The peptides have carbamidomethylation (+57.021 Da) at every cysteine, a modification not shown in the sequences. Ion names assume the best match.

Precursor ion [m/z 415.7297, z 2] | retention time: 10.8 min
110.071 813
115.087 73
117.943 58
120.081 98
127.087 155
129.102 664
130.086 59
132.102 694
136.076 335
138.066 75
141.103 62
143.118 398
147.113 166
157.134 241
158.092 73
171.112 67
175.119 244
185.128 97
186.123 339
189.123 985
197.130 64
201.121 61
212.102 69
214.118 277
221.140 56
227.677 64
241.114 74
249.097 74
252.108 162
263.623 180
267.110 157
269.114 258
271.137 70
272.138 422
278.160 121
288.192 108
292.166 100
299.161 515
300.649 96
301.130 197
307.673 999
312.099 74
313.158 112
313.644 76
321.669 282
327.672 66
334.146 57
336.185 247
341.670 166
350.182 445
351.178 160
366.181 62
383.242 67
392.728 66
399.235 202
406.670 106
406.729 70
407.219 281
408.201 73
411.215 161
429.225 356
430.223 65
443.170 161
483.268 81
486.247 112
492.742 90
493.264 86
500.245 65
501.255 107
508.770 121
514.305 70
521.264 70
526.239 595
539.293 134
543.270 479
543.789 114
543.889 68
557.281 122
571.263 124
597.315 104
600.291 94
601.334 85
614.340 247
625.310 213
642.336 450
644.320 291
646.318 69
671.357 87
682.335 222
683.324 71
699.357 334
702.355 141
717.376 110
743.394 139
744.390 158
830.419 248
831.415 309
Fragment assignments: 132.10: y1 +L, 189.12: y2 +G, 288.19: y3 +V, 539.29: y5 +HN, 702.36: y6 +Y, 292.17: b2 +KY, 429.23: b3 +H, 543.27: b4 +N, 272.14: b4++, 642.34: b5 +V, 321.67: b5++, 699.36: b6 +G, 350.18: b6++, 171.11: y2-H2O, 411.22: b3-H2O, 526.24: b4-NH3, 263.62: b4-NH3++, 625.31: b5-NH3, 313.16: b5-NH3++, 682.34: b6-NH3, 341.67: b6-NH3++, 614.34: a5, 406.73: precursor-H2O++, 407.22: precursor-NH3++, 186.12: internal NV-CO, 214.12: internal NV, 252.11: internal HN, 301.13: internal YH, 351.18: internal HNV, 408.20: internal HNVG, 110.07: imm(H), 136.08: imm(Y)
Top hit: KYHNVGL
How sure: confident
Modifications: none; Elemental formula: C38H59N11O10; Calculated mass: 829.4446 Da; Error: +0.3 ppm; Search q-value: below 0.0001; Protein match: Heterogeneous nuclear ribonucleoprotein D0 (HNRNPD, Q14103); Location: 243-249; Organism: Homo sapiens; Neutral mass: 829.445 Da; Order not shown by the fragments: none

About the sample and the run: The specimen is from Homo sapiens. The sample: material: colon biopsy tissue; clinical group: severe ulcerative colitis; treatment: none (no infliximab history). Protease: trypsin. Fragmentation: HCD; instrument: Orbitrap Exploris 480.